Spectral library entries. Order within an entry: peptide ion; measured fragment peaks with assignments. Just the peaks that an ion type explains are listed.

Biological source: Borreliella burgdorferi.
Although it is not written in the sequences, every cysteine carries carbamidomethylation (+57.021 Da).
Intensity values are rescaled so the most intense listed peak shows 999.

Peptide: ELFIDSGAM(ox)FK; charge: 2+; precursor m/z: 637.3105
102.055,272 (a1)
104.053,309 (immonium M)
120.081,873 (immonium F)
129.066,183 (internal GA)
129.103,659 (y1-H2O)
130.087,231 (y1-NH3)
147.113,343 (y1)
215.139,820 (a2)
233.165,356 (internal LF-CO)
243.135,568 (b2)
261.160,102 (internal LF)
372.192,149 (b3-H2O)
390.204,138 (b3)
441.218,124 (y3)
569.277,131 (y5)
592.311,190 (y6-CH4SO)
656.309,375 (y6)
707.338,572 (y7-CH4SO)
771.337,999 (y7)
820.422,287 (y8-CH4SO)
884.421,446 (y8)
967.491,310 (y9-CH4SO)
1031.490,311 (y9)
Match confidence: very strong, 99%